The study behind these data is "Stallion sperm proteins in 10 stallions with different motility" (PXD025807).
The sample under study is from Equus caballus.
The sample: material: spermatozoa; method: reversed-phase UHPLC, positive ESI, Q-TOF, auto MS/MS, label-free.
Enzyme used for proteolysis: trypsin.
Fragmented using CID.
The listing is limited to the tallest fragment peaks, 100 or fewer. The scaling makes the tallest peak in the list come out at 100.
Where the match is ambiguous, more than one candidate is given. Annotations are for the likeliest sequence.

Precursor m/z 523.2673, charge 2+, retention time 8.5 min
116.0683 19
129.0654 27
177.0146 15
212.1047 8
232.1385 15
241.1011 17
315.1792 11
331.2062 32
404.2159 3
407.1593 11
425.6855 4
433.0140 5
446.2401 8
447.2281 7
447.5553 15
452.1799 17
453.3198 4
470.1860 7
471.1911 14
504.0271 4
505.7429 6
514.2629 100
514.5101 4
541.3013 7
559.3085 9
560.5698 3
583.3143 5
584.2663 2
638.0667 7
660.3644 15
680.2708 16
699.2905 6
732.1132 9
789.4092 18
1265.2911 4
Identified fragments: 232.14: y2+ +GR | 331.21: y3+ +V | 446.24: y4+ +D | 660.36: y6+ +TL | 789.41: y7+ +E | 541.30: y5-H2O+ | 470.19: b4-NH3+ | 514.26: prec-H2O++
Best match: QQETLDVGR
Probability: 0.99
Modifications: none
Molecular formula: C42H72N14O17
Bond coverage: 5 of 8
Protein match: Ciliary microtubule inner protein 2A (CIMIP2A, F6ZE89)
Precursor neutral mass: 1044.520 Da
Order not fixed by the main ion series: T4-L5, G8-R9